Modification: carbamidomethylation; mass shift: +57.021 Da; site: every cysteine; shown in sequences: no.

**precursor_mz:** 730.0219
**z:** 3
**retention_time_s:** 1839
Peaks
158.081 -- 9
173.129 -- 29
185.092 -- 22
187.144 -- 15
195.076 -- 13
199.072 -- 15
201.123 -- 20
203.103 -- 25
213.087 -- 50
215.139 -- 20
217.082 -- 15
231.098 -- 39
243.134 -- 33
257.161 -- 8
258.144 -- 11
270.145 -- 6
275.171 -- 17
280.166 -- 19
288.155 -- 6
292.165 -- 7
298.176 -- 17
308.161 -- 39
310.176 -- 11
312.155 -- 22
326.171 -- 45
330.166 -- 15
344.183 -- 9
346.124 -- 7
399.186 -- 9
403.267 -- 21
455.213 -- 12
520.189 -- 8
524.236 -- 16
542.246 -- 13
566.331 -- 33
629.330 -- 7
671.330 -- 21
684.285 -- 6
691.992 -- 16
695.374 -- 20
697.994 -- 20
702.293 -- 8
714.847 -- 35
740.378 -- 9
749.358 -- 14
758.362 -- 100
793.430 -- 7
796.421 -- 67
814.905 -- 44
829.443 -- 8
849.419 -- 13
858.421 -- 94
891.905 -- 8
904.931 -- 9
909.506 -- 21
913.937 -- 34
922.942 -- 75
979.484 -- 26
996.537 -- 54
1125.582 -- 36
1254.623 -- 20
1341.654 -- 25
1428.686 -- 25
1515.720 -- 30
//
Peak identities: {"int(SL-CO)": 173.129, "int(TI-CO)": 187.144, "int(ES-H2O)": 199.072, "int(SL)": 201.123, "a2": 203.103, "b2-H2O": 213.087, "int(TI)": 215.139, "int(ES)": 217.082, "b2": 231.098, "int(IE)": 243.134, "y2-H2O": 257.161, "y2-NH3": 258.144, "int(SLS-H2O)": 270.145, "y2": 275.171, "int(SLS)": 288.155, "int(YK)": 292.165, "int(IES-H2O)": 312.155, "b3-H2O": 326.171, "int(IES)": 330.166, "b3": 344.183, "int(SEE)": 346.124, "y3": 403.267, "b4-H2O": 455.213, "b5-H2O": 542.246, "y4": 566.331, "y11++": 671.330, "y5": 695.374, "y12++": 714.847, "y13-H2O++": 749.358, "y13++": 758.362, "y6": 796.421, "y14++": 814.905, "y15-H2O++": 849.419, "y15++": 858.421, "y7": 909.506, "y16-H2O++": 913.937, "y16++": 922.942, "y17++": 979.484, "y8": 996.537, "y9": 1125.582, "y10": 1254.623, "y11": 1341.654, "y12": 1428.686, "y13": 1515.720}
Best match: ETIESLSSSEESITEYKQK
Confidence in the match: very high
PTMs: none; Calculated mass: 2187.0431 Da; Explained intensity: 83%; Precursor neutral mass: 2187.044 Da; Order not fixed by the main ion series: E1-T2, Q18-K19

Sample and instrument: The sample was obtained from Homo sapiens. Sample conditions: material: breast milk. Protease: trypsin. The technique used to fragment the peptides was HCD.